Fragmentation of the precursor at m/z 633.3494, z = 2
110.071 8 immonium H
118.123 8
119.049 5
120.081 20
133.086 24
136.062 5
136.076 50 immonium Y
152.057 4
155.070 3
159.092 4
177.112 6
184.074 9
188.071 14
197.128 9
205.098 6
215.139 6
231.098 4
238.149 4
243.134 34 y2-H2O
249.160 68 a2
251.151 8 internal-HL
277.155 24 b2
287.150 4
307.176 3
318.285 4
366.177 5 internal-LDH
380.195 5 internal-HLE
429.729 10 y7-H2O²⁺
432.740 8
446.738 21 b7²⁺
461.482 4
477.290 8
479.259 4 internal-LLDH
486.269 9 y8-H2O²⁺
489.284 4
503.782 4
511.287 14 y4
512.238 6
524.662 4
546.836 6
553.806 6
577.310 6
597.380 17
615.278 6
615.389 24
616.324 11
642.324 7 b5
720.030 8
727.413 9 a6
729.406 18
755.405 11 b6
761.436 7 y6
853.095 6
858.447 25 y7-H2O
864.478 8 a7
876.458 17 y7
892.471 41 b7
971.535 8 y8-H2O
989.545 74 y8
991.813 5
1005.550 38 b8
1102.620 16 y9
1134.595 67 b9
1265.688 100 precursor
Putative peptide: YLLDHLHLEL, 0.99
PTMs: none
Calculated monoisotopic mass: 1264.6816 Da
Error: +2.1 ppm
Explained intensity: 70%
Bond coverage: 9 of 9
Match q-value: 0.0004
Protein's organism: Homo sapiens
Precursor neutral mass: 1264.684 Da
Order not fixed by the main ion series: none

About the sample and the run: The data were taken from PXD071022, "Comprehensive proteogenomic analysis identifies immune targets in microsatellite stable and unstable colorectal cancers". The sample analysed here came from Homo sapiens. Conditions of this sample: material: primary tumor tissue (rectum); clinical group: rectum adenocarcinoma; extract: HLA class I peptides (W6/32 immunoprecipitation). Digestion protocol: none (no protease). MS/MS acquired on Orbitrap Ascend.